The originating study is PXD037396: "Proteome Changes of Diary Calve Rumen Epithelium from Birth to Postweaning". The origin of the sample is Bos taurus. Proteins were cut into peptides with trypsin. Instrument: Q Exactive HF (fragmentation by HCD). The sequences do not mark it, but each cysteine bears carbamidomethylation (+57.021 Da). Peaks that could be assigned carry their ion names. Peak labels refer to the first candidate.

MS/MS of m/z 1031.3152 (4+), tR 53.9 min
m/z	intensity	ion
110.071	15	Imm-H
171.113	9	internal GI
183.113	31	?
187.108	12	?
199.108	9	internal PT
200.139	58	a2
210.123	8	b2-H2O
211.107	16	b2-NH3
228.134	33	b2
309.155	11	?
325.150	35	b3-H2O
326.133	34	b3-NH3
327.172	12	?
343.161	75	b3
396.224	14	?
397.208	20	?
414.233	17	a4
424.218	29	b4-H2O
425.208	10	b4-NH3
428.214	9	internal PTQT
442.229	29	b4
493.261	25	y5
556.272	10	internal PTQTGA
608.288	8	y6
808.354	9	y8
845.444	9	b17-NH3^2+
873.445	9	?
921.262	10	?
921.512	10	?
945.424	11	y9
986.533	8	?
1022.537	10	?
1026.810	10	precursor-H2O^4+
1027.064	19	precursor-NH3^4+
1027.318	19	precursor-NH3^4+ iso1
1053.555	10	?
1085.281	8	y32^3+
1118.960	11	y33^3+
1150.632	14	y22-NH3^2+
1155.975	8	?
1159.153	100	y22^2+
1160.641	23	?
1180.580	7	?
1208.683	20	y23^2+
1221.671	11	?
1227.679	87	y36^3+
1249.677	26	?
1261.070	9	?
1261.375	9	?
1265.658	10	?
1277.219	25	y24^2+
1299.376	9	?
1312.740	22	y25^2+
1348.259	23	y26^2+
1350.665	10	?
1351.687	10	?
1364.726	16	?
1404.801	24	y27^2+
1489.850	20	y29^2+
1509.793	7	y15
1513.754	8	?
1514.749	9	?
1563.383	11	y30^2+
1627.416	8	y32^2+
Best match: QVDVPTQTGAFGILAAHVPTLQVLRPGLVVVHAEDGTTSK (probable, 90%)
Modified residues: none; Molecular formula: C184H301N51O56; Explained intensity: 73%; Bond coverage: 18 of 39; Precursor neutral mass: 4121.232 Da